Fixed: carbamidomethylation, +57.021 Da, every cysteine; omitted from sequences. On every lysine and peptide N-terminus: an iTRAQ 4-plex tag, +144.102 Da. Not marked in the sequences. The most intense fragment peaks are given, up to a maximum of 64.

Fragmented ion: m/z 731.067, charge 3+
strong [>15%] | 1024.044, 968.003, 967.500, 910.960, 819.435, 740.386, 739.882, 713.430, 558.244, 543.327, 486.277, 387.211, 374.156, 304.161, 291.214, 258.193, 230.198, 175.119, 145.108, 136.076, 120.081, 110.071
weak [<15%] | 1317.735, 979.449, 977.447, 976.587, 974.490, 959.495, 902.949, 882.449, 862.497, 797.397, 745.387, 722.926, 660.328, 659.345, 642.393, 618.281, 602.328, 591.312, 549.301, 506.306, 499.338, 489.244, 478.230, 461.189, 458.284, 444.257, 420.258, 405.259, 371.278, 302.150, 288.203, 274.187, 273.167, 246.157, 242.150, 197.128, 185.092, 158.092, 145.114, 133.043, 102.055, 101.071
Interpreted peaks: no assignments
Proposed sequence: unknown
Measured neutral mass: 2190.179 Da

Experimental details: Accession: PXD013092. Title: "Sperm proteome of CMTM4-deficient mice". The sample was prepared from Mus musculus. Recorded for this sample: material: sperm; itraq mix: Cmtm4 knockout and wild type. Proteins were cut into peptides with trypsin. Run on Q Exactive.